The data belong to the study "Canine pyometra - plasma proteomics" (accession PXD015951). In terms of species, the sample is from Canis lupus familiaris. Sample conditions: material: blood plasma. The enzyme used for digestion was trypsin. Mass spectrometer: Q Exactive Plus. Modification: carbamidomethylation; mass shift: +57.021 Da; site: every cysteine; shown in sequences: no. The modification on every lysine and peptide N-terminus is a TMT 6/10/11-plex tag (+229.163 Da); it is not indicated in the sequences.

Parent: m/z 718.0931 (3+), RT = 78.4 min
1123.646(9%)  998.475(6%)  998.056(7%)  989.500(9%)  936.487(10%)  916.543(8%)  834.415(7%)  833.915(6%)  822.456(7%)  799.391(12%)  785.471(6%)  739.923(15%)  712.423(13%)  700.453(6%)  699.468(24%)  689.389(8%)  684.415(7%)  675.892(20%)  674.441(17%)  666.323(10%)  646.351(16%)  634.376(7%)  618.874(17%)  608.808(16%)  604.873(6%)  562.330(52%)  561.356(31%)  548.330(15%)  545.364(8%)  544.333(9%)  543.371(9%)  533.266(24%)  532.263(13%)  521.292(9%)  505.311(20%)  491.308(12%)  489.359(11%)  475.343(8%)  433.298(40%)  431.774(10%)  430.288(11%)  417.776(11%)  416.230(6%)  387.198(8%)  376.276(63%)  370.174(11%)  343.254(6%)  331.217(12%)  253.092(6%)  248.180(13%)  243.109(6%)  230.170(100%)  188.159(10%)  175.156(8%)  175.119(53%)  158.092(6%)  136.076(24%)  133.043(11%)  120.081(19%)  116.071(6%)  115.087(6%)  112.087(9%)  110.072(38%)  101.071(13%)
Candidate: KSSTFNLNQLQGK
Confidence: secure
Other candidates: n/a
PTMs: only the fixed ones | Molecular formula: C87[13C]12H165N22[15N]3O27 | Theoretical neutral mass: 2151.2620 Da | Mass error: -2.1 ppm | Explained intensity: 47% | Cleavages seen: 9 of 12 | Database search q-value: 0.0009 | Neutral mass: 2151.257 Da | Residues whose order the peaks leave open: K1-T4
Matched peaks: 376.276: y1, 433.298: y2, 561.356: y3, 674.441: y4, 916.543: y6, 431.774: b4++, 505.311: b5++, 1123.646: b6, 562.330: b6++, 618.874: b7++, 675.892: b8++, 739.923: b9++, 544.333: y3-NH3, 785.471: y5-NH3, 712.423: parent-NH3+++, 101.071: imm Q, 120.081: imm F, 230.170: whole tag